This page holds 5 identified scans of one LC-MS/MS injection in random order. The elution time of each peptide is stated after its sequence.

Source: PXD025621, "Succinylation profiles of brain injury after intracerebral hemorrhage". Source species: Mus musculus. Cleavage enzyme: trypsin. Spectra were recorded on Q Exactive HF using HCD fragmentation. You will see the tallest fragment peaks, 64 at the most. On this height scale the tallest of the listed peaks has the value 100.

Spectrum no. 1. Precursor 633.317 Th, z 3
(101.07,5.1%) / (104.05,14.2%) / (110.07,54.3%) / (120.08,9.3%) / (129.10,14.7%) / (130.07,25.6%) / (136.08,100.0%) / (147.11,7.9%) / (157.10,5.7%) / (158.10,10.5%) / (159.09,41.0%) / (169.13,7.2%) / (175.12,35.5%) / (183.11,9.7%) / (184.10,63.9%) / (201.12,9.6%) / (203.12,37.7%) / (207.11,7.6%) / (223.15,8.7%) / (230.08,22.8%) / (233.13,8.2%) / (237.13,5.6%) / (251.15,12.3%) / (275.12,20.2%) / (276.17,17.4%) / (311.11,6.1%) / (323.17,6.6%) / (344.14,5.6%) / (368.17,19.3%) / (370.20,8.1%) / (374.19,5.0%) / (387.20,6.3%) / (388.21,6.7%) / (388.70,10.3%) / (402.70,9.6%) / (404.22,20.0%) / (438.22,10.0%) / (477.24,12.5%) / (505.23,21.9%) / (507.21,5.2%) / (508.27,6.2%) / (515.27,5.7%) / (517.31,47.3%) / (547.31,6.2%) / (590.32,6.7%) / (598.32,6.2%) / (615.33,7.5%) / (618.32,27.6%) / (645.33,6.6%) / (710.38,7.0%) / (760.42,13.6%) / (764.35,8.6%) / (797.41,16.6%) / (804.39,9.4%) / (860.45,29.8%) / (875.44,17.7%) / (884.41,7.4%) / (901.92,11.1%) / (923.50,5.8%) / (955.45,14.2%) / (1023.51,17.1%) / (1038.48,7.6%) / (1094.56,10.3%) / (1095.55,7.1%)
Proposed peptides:
* MVHHLWAYK[+100.0160]DLQTR, 90%
Assigned peaks:
101.07  imm(Q)
104.05  imm(M)
110.07  imm(H)
136.08  imm(Y)
159.09  imm(W)
175.12  y1
203.12  a2
223.15  HL-CO internal
237.13  VH internal
251.15  HL internal
275.12  HH internal
276.17  y2
344.14  K[+100.0160]D internal
368.17  b3
374.19  VHH internal
387.20  y3-NH3
388.21  HHL internal
402.70  b6++
404.22  y3
438.22  b7++
477.24  a4
505.23  b4
507.21  YK[+100.0160]D internal
508.27  HLWA internal
517.31  y4
590.32  a5
618.32  b5
804.39  b6
860.45  y6
875.44  b7
1023.51  y7
1038.48  b8
1094.56  y8
Elution time: 22.2 minutes

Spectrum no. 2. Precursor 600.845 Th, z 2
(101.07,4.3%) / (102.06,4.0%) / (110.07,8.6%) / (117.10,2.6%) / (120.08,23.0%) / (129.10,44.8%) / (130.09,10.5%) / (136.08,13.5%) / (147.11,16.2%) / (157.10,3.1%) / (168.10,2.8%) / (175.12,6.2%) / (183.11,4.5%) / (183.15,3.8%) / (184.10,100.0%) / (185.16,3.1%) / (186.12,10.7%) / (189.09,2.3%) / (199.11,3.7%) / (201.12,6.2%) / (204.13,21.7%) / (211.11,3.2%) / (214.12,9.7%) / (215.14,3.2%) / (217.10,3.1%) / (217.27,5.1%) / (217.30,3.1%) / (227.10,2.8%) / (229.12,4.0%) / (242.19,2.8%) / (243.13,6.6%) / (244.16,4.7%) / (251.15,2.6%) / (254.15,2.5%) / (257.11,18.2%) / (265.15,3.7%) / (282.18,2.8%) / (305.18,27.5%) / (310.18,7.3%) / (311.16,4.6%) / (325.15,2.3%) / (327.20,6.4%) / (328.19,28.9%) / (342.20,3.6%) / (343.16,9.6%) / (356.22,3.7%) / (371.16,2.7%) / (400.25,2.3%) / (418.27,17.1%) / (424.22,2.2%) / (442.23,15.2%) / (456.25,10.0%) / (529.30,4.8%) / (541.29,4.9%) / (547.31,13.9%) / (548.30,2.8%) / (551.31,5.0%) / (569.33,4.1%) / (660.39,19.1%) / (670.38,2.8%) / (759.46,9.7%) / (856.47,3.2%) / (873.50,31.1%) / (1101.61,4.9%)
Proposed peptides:
* VK[+100.0160]NVLELTGK, 90%
Assigned peaks:
102.06  imm(E)
129.10  y1-H2O
130.09  y1-NH3
147.11  y1
186.12  y2-H2O
204.13  y2
214.12  NV internal
215.14  LT internal
243.13  LE internal
265.15  y5-H2O++
305.18  y3
310.18  b2-H2O
311.16  b2-NH3
327.20  NVL internal
328.19  b2
342.20  VLE internal
343.16  K[+100.0160]N internal
356.22  LEL internal
400.25  y4-H2O
418.27  y4
424.22  b3-H2O
442.23  b3
456.25  NVLE internal
529.30  y5-H2O
547.31  y5
551.31  y9++
660.39  y6
759.46  y7
856.47  y8-NH3
873.50  y8
1101.61  y9
Elution time: 26.7 minutes

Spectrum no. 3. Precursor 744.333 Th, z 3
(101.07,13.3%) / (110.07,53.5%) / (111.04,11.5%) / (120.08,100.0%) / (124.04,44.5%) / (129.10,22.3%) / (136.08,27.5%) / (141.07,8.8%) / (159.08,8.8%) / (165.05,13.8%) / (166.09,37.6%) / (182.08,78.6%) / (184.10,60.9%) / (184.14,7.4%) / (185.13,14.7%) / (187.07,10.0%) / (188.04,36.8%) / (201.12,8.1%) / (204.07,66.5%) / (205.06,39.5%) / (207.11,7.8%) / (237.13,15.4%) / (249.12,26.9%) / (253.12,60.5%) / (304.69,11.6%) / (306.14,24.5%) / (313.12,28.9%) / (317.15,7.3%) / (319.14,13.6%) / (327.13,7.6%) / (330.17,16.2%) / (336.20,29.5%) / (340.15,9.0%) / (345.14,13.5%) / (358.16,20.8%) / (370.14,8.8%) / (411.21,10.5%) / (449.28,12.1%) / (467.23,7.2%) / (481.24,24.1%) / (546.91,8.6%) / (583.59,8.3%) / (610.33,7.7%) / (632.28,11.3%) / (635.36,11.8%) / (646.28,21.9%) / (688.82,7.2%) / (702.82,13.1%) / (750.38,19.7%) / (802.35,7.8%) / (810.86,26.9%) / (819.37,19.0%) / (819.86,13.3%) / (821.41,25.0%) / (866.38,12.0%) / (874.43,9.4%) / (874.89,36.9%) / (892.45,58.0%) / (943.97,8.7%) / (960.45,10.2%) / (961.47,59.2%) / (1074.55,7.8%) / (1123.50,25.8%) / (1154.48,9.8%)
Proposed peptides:
* K[+100.0160]EGSSHNWQHITDQIGM[+15.9949]F, 90%
Assigned peaks:
101.07  imm(Q)
110.07  imm(H)
120.08  imm(F)
166.09  y1
201.12  a1
249.12  y2-CH4SO
306.14  y3-CH4SO
313.12  y2
330.17  a2
340.15  b2-H2O
345.14  TDQ internal
358.16  b2
370.14  y3
646.28  b10++
702.82  b11++
802.35  b13-NH3++
810.86  b13++
866.38  b14-NH3++
874.89  b14++
1154.48  b9
Elution time: 30.4 minutes

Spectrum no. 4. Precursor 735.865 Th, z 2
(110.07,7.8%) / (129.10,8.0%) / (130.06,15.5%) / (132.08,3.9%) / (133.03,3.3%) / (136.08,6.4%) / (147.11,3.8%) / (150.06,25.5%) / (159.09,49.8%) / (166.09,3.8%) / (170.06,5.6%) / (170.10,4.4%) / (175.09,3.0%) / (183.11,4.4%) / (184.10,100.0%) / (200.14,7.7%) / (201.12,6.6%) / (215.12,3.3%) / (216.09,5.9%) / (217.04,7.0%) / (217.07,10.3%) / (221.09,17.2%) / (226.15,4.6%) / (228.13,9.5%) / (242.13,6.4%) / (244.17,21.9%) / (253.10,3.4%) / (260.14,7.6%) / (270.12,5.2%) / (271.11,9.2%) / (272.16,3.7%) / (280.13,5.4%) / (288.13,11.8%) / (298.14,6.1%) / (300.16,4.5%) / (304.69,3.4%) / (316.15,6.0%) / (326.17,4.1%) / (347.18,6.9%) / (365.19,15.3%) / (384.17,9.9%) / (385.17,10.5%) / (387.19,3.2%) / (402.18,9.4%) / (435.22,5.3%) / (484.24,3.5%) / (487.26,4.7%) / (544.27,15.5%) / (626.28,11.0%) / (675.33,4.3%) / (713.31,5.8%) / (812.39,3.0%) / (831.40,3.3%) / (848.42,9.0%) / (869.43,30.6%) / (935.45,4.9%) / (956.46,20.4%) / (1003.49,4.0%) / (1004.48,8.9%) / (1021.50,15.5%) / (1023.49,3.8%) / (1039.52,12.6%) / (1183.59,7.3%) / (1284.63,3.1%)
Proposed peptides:
* WTNLSPK[+100.0160]GGGEPK, 90%
Assigned peaks:
129.10  y1-H2O
147.11  y1
159.09  imm(W)
226.15  y2-H2O
244.17  y2
260.14  a2
270.12  b2-H2O
288.13  b2
384.17  b3-H2O
402.18  b3
435.22  y8++
544.27  y6
626.28  PK[+100.0160]GGGE internal
869.43  y8
956.46  y9
1023.49  b9-H2O
1183.59  y11
1284.63  y12
Elution time: 16.0 minutes

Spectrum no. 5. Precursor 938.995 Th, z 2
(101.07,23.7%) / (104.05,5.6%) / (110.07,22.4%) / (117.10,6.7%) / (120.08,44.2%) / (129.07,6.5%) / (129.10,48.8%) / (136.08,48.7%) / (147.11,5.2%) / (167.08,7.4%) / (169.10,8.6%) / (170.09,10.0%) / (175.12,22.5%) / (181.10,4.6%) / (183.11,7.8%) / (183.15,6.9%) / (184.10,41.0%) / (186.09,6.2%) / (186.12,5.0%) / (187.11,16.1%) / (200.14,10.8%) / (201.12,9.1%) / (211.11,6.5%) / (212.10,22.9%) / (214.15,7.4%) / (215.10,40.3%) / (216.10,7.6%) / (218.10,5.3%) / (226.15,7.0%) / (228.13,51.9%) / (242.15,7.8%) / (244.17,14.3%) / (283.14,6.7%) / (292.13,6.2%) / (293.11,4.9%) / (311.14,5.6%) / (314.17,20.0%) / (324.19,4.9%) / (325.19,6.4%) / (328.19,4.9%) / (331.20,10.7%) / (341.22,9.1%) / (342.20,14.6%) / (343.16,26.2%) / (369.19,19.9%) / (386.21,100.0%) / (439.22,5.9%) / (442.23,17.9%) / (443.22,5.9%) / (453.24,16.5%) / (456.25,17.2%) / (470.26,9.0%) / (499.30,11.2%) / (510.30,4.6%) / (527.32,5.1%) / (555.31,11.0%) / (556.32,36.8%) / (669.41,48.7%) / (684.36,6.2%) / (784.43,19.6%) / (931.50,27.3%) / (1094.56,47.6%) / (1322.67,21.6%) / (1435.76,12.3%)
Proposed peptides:
* VDVQLK[+100.0160]YFDLGLPNR, 90%
Assigned peaks:
101.07  imm(Q)
120.08  imm(F)
136.08  imm(Y)
175.12  y1
187.11  a2
200.14  VQ-CO internal
212.10  PN internal
214.15  QL-CO internal
215.10  b2
228.13  VQ internal
242.15  QL internal
311.14  YF internal
314.17  b3
325.19  LPN internal
341.22  VQL internal
342.20  LK[+100.0160] internal
343.16  DVQ internal
369.19  y3-NH3
386.21  y3
442.23  b4
456.25  DVQL internal
470.26  QLK[+100.0160] internal
499.30  y4
527.32  a5
555.31  b5
556.32  y5
669.41  y6
784.43  y7
931.50  y8
1094.56  y9
1322.67  y10
1435.76  y11
Elution time: 41.4 minutes